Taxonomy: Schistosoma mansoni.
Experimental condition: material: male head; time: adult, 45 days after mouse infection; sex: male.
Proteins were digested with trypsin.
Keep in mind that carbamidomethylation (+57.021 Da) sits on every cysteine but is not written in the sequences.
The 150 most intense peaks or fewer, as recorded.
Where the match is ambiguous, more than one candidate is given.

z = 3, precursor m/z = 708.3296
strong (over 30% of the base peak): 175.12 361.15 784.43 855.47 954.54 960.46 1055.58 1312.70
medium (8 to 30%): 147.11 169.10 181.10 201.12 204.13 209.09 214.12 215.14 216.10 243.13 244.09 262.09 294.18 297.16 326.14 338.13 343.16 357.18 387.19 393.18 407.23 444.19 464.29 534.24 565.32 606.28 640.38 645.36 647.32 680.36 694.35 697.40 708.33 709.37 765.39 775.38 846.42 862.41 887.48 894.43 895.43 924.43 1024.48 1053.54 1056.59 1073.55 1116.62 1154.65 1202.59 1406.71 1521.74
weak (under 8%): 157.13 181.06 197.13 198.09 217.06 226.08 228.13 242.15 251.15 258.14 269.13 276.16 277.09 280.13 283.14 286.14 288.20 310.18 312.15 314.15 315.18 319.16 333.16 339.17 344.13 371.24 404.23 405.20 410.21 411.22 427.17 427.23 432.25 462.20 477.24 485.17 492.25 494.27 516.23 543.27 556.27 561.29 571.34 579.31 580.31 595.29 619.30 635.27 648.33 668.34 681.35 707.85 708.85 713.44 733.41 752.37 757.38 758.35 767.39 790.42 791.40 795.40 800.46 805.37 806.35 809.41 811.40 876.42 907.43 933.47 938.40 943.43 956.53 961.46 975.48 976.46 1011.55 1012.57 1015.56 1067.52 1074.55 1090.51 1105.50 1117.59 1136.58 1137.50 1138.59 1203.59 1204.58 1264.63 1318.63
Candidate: EPEM(ox)VDAAQANRPHEIDGK, 0.90
Formula: C87H139N27O33S
Calculated mass: 2121.9749 Da
Precursor error: -3.7 ppm
Matched intensity: 9%
Cleavages seen: 11 of 18
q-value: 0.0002
Organism: Schistosoma mansoni
Neutral mass: 2121.967 Da
Order not shown by the fragments: E1-V5, A10-R12, P13-H14
Fragment assignments: y_1 = 147.11; y_2 = 204.13; b_2-H2O = 209.09; y_3 = 319.16; b_3-H2O = 338.13; y_4 = 432.25; b_4-H2O = 485.17; y_5 = 561.29; y_12^2 = 668.34; p^3 = 708.33; y_14-H2O^2 = 752.37; y_7 = 795.40; y_10 = 1136.58; y_11 = 1264.63; y_13 = 1406.71; y_14 = 1521.74
Probably mixed in: VNELNAQLEEEK, charge 2, m/z 708.36; its peaks: b_2 = 214.12; y_2 = 276.16; b_3 = 343.16; y_3 = 405.20; y_4 = 534.24; y_5 = 647.32; y_6 = 775.38; y_7 = 846.42; y_8 = 960.46; y_9 = 1073.55; y_10 = 1202.59